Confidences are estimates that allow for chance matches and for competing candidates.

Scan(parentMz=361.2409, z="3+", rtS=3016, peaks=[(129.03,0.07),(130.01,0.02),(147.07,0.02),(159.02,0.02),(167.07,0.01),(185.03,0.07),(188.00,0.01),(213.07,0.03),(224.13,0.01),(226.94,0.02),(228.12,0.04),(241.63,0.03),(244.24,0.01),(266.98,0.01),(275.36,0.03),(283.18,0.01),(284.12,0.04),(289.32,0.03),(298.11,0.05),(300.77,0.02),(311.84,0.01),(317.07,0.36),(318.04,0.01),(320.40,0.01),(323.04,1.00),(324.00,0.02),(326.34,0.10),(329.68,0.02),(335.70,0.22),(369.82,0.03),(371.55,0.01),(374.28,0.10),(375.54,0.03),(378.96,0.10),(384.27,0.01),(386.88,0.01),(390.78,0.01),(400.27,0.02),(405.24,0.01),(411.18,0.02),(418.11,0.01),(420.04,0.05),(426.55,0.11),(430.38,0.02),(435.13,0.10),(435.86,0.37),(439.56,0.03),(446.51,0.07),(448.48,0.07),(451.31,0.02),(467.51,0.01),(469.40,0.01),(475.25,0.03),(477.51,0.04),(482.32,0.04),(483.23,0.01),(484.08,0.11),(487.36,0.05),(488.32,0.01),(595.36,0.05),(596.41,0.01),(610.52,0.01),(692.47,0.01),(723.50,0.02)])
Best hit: DPIRILVKK, almost certain
PTMs: none
Calculated monoisotopic mass: 1080.7019 Da
Bonds covered: 8 of 8
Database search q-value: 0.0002
Fragment annotation: y1 = 147.07; a2 = 185.03; b2 = 213.07; b4^2 = 241.63; y2 = 275.36; y8^3 = 323.04; b3 = 326.34; y3 = 374.28; y6^2 = 378.96; y7^2 = 435.13; b4 = 482.32; b4 isotope = 483.23; y8^2 = 484.08; y4 = 487.36; y4 isotope = 488.32; b5 = 595.36; b5 isotope = 596.41

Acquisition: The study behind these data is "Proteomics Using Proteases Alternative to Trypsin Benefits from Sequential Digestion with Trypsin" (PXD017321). Sample organism: Schizosaccharomyces pombe OY26. Experimental condition: strain: oy26; material: whole cell lysate; extract: in-gel digest with AspN. The proteins had been digested by Asp-N. Mass spectrometer: LTQ Orbitrap Elite. Fragmentation method: CID. Expect fragment mass errors of up to 0.5 m/z.